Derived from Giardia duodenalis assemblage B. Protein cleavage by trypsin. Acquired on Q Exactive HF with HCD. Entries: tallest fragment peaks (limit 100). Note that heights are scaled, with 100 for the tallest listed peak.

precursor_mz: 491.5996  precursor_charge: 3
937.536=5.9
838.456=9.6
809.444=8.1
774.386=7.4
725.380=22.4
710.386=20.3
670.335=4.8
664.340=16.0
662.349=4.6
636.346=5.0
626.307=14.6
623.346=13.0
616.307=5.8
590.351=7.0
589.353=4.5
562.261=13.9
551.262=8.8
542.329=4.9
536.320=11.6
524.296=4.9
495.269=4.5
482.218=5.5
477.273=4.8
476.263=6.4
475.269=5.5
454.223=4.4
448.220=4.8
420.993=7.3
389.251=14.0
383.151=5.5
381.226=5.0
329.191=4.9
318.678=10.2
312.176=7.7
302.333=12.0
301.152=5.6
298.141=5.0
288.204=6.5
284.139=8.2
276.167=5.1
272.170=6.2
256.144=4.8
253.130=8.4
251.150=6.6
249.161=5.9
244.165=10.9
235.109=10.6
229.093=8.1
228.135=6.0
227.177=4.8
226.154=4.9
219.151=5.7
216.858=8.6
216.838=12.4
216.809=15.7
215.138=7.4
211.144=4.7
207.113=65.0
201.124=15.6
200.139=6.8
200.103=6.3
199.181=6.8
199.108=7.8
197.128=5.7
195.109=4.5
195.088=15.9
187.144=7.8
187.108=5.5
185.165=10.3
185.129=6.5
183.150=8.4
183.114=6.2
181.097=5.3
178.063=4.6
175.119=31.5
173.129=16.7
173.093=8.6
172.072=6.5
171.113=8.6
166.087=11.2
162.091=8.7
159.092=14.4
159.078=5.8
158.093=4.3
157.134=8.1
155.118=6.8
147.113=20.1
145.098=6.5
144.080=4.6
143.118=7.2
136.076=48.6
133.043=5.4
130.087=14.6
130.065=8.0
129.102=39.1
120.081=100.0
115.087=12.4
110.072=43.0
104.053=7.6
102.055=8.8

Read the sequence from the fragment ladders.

Precursor: m/z 491.5996; charge: 3+; neutral mass: 1471.777 Da.

Beginning at water plus a proton (19.018), read the y ions from the C-terminus:
y1 175.119: +156.101 = R
y2 276.167: +101.048 = T
y3 389.251: +113.084 = L/I
y4 536.320: +147.069 = F
y5 623.346: +87.026 = S
y6 710.386: +87.040 = S
y7 809.444: +99.058 = V
The gap from the last y ion to the whole peptide (MH+) is 663.34, which corresponds to a gap (residues unknown)

b series | from N-terminus | start H+ (1.007):
b ion 551.262: +550.255 = a gap (residues unknown)
b ion 664.340: +113.078 = L/I

Putting the steps together: (550.255 Da)LVSSFLTR. This is not a full sequence. Read L as L or I.

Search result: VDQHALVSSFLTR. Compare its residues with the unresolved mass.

VDQHA accounts for the 550.255 gap (calc. 550.250).
The whole peptide comes to 1471.778 Da, against 1471.777 measured.

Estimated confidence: almost certain, 99%
What each peak is: 110.072 imm H | 120.081 imm F | 158.093 y1-17 | 175.119 y1 | 187.108 a2 | 276.167 y2 | 312.176 y5^2 | 389.251 y3 | 536.320 y4 | 551.262 b5 | 623.346 y5 | 636.346 a6 | 664.340 b6 | 710.386 y6 | 809.444 y7